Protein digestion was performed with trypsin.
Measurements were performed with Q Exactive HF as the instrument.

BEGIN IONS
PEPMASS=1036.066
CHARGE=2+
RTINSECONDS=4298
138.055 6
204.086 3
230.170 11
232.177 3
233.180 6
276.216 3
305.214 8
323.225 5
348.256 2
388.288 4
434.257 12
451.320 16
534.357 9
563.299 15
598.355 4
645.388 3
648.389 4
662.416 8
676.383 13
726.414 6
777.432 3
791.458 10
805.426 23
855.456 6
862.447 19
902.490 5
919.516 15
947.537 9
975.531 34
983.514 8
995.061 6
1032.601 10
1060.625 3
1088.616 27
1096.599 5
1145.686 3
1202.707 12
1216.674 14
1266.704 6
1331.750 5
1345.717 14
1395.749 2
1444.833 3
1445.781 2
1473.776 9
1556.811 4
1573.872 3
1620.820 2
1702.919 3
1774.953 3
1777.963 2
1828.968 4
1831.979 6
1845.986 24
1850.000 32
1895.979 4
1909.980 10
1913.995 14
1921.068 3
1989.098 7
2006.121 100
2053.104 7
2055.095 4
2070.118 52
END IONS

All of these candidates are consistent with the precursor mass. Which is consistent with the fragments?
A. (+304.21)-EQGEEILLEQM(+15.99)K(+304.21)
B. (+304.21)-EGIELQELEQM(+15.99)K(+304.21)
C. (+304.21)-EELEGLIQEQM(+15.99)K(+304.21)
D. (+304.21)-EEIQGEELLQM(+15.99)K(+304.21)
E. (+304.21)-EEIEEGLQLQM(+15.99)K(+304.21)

C

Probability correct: 99%
Fragment annotation: 975.531 (b6) | 1088.616 (b7) | 805.426 (b4) | 862.447 (b5) | 451.320 (y1) | 919.516 (y5-CH4SO) | 563.299 (b2) | 1345.717 (b9) | 1216.674 (b8) | 676.383 (b3) | 1202.707 (y8-CH4SO) | 434.257 (b1) | 791.458 (y4-CH4SO) | 1032.601 (y6-CH4SO) | 534.357 (y2-CH4SO) | 947.537 (a6) | 1473.776 (b10) | 662.416 (y3-CH4SO) | 983.514 (y5) | 305.214 (whole tag) | 855.456 (y4) | 726.414 (y3) | 1266.704 (y8) | 1331.750 (y9-CH4SO) | 1096.599 (y6) | 598.355 (y2) | 648.389 (a3) | 1556.811 (b11-CH4SO) | 777.432 (a4) | 1444.833 (y10-CH4SO) | 1573.872 (y11-CH4SO) | 1060.625 (a7) | 1145.686 (y7-CH4SO) | 1620.820 (b11) | 1445.781 (a10) | 1395.749 (y9)